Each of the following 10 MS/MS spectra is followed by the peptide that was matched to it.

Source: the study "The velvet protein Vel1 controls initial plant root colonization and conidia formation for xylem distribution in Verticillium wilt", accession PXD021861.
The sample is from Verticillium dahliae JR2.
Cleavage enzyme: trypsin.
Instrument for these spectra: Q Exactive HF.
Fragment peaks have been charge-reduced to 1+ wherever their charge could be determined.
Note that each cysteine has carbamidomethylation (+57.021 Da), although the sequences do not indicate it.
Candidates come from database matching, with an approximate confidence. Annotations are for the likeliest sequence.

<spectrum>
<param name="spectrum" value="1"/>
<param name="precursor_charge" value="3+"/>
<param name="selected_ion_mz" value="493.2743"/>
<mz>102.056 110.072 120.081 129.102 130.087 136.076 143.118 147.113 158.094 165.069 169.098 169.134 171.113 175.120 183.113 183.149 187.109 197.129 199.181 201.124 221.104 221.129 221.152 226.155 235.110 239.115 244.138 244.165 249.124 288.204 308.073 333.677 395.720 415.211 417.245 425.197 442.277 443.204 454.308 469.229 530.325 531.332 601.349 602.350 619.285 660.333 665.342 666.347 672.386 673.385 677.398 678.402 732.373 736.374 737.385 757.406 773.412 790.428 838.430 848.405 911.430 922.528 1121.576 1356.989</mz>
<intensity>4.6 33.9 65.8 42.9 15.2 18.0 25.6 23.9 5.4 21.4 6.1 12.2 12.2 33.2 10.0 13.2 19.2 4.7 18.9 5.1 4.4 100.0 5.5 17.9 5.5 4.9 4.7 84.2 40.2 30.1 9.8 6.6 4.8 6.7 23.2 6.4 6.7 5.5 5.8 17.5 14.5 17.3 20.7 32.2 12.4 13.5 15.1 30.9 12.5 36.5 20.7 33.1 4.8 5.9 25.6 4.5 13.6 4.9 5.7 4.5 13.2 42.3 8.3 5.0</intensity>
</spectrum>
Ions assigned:
- 147.113: y1
- 244.165: y2
- 454.308: y4
- 922.528: y8
- 171.113: b2
- 1121.576: b10
- 666.347: b12++
- 129.102: y1-H2O
- 130.087: y1-NH3
- 226.155: y2-H2O
- 143.118: a2
- 443.204: int GFTH
- 469.229: int PIEE
- 102.056: immonium E
- 110.072: immonium H
- 120.081: immonium F
Likeliest peptide: LGFTHPIEEPIPK 99%
Intensity explained: 37%
Cleavages seen: 6 of 12
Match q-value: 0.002
Protein match: Large ribosomal subunit protein uL6 alpha-beta domain-containing protein (BJF96_g3005, A0A2J8E2K1)
Neutral mass: 1476.801 Da

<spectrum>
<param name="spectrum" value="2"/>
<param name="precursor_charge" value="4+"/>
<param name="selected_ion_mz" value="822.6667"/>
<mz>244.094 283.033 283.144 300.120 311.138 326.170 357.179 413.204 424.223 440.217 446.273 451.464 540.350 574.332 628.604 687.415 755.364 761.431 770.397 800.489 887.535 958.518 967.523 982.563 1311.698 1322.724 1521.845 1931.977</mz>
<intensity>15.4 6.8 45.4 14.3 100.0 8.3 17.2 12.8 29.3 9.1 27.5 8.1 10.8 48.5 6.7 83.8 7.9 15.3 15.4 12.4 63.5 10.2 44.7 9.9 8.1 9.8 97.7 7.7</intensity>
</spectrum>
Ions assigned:
- 446.273: y4
- 574.332: y5
- 687.415: y6
- 800.489: y7
- 887.535: y8
- 244.094: b2
- 357.179: b3
- 440.217: b4-H2O
Likeliest peptide: NELTEYEIAQLEEHEFSAGPLSILQTAVR 90%
Intensity explained: 37%
Cleavages seen: 7 of 28
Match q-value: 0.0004
Protein match: Small nuclear ribonucleoprotein Sm D2 (BJF96_g6179, A0A2J8C0Q3)
Neutral mass: 3286.638 Da

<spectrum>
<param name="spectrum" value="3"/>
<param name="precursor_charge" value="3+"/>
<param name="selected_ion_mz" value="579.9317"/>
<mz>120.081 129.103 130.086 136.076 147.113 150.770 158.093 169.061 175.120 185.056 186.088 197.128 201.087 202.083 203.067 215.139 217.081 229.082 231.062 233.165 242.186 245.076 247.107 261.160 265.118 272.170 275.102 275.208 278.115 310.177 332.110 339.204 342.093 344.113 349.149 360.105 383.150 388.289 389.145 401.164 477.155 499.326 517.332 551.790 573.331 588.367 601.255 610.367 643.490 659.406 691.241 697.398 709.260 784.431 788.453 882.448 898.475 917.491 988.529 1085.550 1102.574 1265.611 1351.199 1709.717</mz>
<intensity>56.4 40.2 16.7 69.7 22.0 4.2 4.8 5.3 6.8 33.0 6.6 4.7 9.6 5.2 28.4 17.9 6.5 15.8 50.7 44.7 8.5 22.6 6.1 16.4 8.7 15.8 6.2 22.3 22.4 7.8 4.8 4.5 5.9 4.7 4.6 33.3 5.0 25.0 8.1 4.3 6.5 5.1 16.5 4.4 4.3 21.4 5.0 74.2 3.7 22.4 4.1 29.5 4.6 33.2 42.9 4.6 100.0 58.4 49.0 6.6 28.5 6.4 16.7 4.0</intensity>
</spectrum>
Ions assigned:
- 147.113: y1
- 275.208: y2
- 388.289: y3
- 517.332: y4
- 588.367: y5
- 659.406: y6
- 788.453: y7
- 917.491: y8
- 988.529: y9
- 1102.574: y10
- 551.790: y10++
- 229.082: b2
- 344.113: b3
- 129.103: y1-H2O
- 130.086: y1-NH3
- 499.326: y4-H2O
- 1085.550: y10-NH3
- 201.087: a2
- 342.093: int DDE-H2O
- 349.149: int YNA
- 360.105: int DDE
- 401.164: int AEEA
- 136.076: immonium Y
Likeliest peptide: (+42.01)-ADDEYNAEEAAELKK 99%
Intensity explained: 43%
Cleavages seen: 12 of 14
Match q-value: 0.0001
Protein match: 40S ribosomal protein S15 (BJF96_g7752, A0A2J8ES41)
Neutral mass: 1736.773 Da

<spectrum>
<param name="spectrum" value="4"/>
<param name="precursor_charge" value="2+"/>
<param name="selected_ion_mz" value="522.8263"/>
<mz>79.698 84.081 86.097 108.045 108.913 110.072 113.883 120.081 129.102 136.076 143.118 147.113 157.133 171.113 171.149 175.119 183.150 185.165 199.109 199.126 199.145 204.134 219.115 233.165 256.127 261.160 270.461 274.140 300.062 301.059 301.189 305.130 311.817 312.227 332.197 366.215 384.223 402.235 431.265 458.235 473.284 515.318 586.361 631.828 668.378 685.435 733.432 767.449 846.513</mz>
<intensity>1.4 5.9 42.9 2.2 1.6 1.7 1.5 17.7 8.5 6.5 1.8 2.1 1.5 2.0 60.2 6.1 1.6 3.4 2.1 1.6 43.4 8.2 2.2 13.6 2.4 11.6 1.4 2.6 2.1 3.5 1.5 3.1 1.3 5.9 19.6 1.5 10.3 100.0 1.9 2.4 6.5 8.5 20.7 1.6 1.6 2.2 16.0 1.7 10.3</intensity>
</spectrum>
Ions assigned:
- 147.113: y1
- 204.134: y2
- 402.235: y4
- 515.318: y5
- 586.361: y6
- 733.432: y7
- 846.513: y8
- 473.284: y9++
- 199.145: b2
- 312.227: b3
- 129.102: y1-H2O
- 384.223: y4-H2O
- 171.149: a2
- 171.113: int PT-CO
- 199.109: int PT
- 219.115: int FA
- 233.165: int LF-CO
- 256.127: int PTG
- 261.160: int LF
- 332.197: int LFA
- 431.265: int VLFA
- 84.081: immonium K-NH3
- 86.097: immonium L/I
- 120.081: immonium F
Likeliest peptide: VVLFAIPTGK 99%
Intensity explained: 88%
Cleavages seen: 8 of 9
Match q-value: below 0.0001
Neutral mass: 1043.638 Da

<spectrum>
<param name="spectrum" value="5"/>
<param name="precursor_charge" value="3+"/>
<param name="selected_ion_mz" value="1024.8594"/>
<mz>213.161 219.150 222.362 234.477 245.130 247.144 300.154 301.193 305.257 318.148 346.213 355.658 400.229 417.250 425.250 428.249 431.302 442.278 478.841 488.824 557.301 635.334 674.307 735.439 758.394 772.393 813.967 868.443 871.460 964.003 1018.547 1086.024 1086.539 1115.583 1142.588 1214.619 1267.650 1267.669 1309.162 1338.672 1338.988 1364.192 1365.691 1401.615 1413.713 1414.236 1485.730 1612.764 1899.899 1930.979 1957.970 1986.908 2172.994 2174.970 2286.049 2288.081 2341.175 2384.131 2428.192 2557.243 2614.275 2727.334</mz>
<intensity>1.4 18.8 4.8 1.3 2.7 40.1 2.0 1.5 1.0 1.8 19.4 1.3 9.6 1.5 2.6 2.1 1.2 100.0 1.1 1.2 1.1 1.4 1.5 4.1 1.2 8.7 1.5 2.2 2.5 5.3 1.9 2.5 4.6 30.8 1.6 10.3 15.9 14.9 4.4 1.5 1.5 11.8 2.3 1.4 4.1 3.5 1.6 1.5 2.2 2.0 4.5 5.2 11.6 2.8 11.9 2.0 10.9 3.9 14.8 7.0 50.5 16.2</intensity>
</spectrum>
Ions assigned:
- 442.278: y4
- 557.301: y5
- 772.393: y8
- 871.460: y9
- 1018.547: y10
- 1115.583: y11
- 964.003: y18++
- 1086.024: y20++
- 1142.588: y21++
- 2341.175: y22
- 2428.192: y23
- 1214.619: y23++
- 2557.243: y24
- 2614.275: y25
- 2727.334: y26
- 1364.192: y26++
- 1413.713: y27++
- 247.144: b2
- 346.213: b3
- 1957.970: b18
- 425.250: y4-NH3
- 219.150: a2
- 213.161: int VL
- 245.130: int PF
- 300.154: int LGE
- 417.250: int FVLG
Likeliest peptide: VFVLGESGIEDELRAENVPFVGGTDPGLR 99%
Intensity explained: 74%
Cleavages seen: 15 of 28
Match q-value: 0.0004
Neutral mass: 3071.556 Da

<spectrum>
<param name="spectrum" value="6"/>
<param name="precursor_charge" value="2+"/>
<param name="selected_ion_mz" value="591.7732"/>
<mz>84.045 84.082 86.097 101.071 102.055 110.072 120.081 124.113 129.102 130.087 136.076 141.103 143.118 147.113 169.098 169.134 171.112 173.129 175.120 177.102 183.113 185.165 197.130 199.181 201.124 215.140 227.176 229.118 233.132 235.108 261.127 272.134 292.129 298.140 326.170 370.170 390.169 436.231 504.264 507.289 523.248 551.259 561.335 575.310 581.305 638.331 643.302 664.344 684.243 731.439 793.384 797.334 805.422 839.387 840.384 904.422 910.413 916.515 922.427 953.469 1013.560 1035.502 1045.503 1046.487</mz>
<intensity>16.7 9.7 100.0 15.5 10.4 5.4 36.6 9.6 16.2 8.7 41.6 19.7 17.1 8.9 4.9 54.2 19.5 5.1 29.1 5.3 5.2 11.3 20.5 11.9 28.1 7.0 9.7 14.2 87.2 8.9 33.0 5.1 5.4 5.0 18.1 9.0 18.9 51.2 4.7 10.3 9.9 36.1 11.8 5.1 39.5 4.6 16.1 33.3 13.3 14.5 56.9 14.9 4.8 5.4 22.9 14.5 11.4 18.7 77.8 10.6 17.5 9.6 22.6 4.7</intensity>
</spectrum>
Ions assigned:
- 175.120: y1
- 436.231: y3
- 551.259: y4
- 664.344: y5
- 793.384: y6
- 922.427: y7
- 1035.502: y8
- 261.127: b2
- 390.169: b3
- 272.134: y2-NH3
- 904.422: y7-H2O
- 197.130: b2-CH4SO
- 326.170: b3-CH4SO
- 233.132: a2
- 201.124: int ID-CO
- 229.118: int ID
- 84.045: immonium E-H2O
- 86.097: immonium L/I
- 102.055: immonium E
- 120.081: immonium F
Likeliest peptide: M(+15.99)LEEIDFNR 90%
Intensity explained: 55%
Cleavages seen: 7 of 8
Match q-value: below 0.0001
Neutral mass: 1181.532 Da

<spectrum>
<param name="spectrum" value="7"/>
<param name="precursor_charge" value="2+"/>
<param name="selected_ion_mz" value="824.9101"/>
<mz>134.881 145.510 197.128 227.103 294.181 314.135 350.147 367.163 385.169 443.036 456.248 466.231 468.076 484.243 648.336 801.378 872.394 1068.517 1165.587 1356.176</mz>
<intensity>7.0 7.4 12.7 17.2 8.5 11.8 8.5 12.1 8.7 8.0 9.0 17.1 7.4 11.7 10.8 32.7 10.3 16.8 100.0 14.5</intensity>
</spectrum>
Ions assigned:
- 801.378: y9
- 872.394: y10
- 1068.517: y12
- 1165.587: y13
- 197.128: b2
- 484.243: b5
- 466.231: b5-H2O
- 456.248: a5
- 227.103: int PE
- 294.181: int PPV
- 314.135: int PES
- 385.169: int PESA
Likeliest peptide: VPESAPPVAPADGEGGAK 90%
Intensity explained: 77%
Cleavages seen: 5 of 17
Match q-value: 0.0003
Protein match: Histidine--tRNA ligase, mitochondrial (BJF96_g4723, A0A2J8F0I2)
Neutral mass: 1647.806 Da

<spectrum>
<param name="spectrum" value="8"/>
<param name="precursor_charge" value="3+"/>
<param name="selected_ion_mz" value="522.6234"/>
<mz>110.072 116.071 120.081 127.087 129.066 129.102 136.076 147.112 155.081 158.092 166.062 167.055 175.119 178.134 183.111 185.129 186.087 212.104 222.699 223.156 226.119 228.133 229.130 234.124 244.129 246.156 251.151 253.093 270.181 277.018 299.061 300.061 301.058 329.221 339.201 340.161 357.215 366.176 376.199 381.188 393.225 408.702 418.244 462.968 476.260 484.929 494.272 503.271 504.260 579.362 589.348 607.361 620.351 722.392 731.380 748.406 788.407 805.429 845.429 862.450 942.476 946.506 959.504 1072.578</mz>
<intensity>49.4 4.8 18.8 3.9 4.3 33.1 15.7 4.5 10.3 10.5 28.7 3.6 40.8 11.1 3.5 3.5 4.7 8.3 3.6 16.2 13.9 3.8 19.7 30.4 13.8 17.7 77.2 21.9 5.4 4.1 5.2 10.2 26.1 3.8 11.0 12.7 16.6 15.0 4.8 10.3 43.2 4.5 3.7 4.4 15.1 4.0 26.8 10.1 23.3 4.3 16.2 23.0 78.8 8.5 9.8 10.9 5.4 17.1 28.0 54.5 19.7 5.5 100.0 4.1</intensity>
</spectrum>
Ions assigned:
- 175.119: y1
- 246.156: y2
- 393.225: y3
- 620.351: y5
- 748.406: y6
- 805.429: y7
- 862.450: y8
- 959.504: y9
- 1072.578: y10
- 484.929: y13+++
- 251.151: b2
- 366.176: b3
- 494.272: b4
- 607.361: b5
- 946.506: b9
- 158.092: y1-NH3
- 229.130: y2-NH3
- 376.199: y3-NH3
- 503.271: y4-H2O
- 504.260: y4-NH3
- 731.380: y6-NH3
- 788.407: y7-NH3
- 845.429: y8-NH3
- 942.476: y9-NH3
- 476.260: b4-H2O
- 589.348: b5-H2O
- 223.156: a2
- 579.362: a5
- 127.087: int PG-CO
- 155.081: int PG
- 186.087: int GQ
- 212.104: int PGG
- 228.133: int QV
- 244.129: int DK
- 253.093: int HD
- 340.161: int PGGQ
- 357.215: int DKL
- 381.188: int HDK
- 110.072: immonium H
- 120.081: immonium F
Likeliest peptide: LHDKLPGGQVQFAR 99%
Intensity explained: 78%
Cleavages seen: 12 of 13
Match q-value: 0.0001
Neutral mass: 1564.848 Da

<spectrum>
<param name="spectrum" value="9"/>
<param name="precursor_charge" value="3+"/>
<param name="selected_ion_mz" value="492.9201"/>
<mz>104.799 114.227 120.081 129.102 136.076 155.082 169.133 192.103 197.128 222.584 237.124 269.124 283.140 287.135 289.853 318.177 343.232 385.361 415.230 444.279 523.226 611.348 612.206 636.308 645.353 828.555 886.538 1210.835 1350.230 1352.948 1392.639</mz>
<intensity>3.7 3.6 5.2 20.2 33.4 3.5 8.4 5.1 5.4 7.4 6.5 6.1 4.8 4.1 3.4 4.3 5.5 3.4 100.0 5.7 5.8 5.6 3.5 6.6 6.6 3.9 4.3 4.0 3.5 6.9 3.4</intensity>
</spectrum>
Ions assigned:
- 318.177: y3
- 415.230: y4
- 611.348: y6
- 523.226: b5
- 636.308: b6
- 129.102: a2
- 155.082: int PG
- 169.133: int PV-CO
- 197.128: int PV
- 269.124: int PGN
Likeliest peptide: VGDHNIETPVPGNK 90%
Intensity explained: 56%
Cleavages seen: 5 of 13
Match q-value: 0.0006
Protein match: Velvet domain-containing protein (VDGE_30472, A0A444RU40)
Neutral mass: 1475.738 Da

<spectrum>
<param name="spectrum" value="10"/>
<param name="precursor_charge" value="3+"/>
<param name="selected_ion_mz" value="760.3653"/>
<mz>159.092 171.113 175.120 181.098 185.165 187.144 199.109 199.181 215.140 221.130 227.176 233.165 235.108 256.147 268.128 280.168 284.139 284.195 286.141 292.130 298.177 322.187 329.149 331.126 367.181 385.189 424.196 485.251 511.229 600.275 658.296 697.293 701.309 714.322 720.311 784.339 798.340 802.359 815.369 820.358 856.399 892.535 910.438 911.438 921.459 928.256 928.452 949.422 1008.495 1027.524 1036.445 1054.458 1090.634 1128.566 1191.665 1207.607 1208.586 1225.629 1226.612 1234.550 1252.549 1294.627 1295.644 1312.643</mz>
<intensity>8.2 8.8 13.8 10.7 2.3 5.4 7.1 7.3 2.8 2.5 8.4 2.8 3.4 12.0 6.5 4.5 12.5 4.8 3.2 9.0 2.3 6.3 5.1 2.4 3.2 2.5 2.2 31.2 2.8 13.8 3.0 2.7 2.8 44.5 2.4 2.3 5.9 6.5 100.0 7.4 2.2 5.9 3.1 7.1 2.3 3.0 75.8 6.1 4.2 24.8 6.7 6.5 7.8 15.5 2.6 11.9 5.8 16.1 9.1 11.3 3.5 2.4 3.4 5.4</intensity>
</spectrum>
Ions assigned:
- 175.120: y1
- 322.187: y2
- 485.251: y3
- 600.275: y4
- 714.322: y5
- 815.369: y6
- 928.452: y7
- 1027.524: y8
- 1128.566: y9
- 1225.629: y10
- 1312.643: y11
- 292.130: b3
- 820.358: b8
- 1054.458: b10
- 1252.549: b12
- 697.293: y5-NH3
- 798.340: y6-NH3
- 910.438: y7-H2O
- 911.438: y7-NH3
- 1207.607: y10-H2O
- 1208.586: y10-NH3
- 1294.627: y11-H2O
- 1295.644: y11-NH3
- 701.309: b7-H2O
- 802.359: b8-H2O
- 949.422: b9-H2O
- 1036.445: b10-H2O
- 1234.550: b12-H2O
- 171.113: int PT-CO
- 181.098: int PT-H2O
- 187.144: int LT-CO
- 199.109: int PT
- 215.140: int LT
- 235.108: int FS
- 256.147: int PW-CO
- 268.128: int SPT-H2O
- 280.168: int PTV-H2O
- 284.139: int PW
- 286.141: int SPT
- 298.177: int PTV
- 331.126: int TND
- 385.189: int PWT
- 159.092: immonium W
Likeliest peptide: SGFSGPWTFSPTVLTNDYFR 99%
Intensity explained: 86%
Cleavages seen: 13 of 19
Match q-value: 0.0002
Neutral mass: 2278.074 Da